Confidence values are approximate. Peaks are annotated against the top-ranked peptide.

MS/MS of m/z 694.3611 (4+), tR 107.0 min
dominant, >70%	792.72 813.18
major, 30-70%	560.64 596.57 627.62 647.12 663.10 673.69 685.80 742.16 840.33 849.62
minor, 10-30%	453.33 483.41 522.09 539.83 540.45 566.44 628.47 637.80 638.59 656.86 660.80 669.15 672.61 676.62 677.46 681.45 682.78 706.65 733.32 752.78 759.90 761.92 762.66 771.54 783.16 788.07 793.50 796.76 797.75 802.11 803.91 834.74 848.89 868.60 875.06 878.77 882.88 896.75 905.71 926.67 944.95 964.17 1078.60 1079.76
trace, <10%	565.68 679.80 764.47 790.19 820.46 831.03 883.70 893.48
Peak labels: y4+ = 540.45, y11++ = 627.62, y13++ = 706.65, y14++ = 742.16, y15++ = 792.72, y17++ = 905.71, b7+ = 771.54, b8+ = 868.60, b9++ = 483.41, b10+ = 1078.60, b11++ = 596.57, b12++ = 647.12, b13++ = 682.78, b13-H2O++ = 673.69, b10+ isotope = 1079.76
ID: DGFTK[Label:13C(6)15N(2)]VDPPILTASAPEGTSELFHTK[Label:13C(6)15N(2)]
Probability: 90%
PTMs: a heavy SILAC label on K5 and a heavy SILAC label on K26
Molecular formula: C112[13C]12H192N26[15N]4O41
Calculated monoisotopic mass: 2773.4145 Da
Precursor error: +0.3 ppm
Explained intensity: 36%
Bonds covered: 9 of 25
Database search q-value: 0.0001
Protein's organism: Staphylococcus aureus
Order not fixed by the main ion series: D1-D7, S14-A15, P16-L22, F23-K26

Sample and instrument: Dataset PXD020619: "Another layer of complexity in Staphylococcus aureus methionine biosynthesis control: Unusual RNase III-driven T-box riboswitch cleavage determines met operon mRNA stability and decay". Biological source: Staphylococcus aureus subsp. aureus str. Newman. Digest: trypsin. Peptides were fragmented with CID. Expect fragment mass errors of up to 0.5 m/z.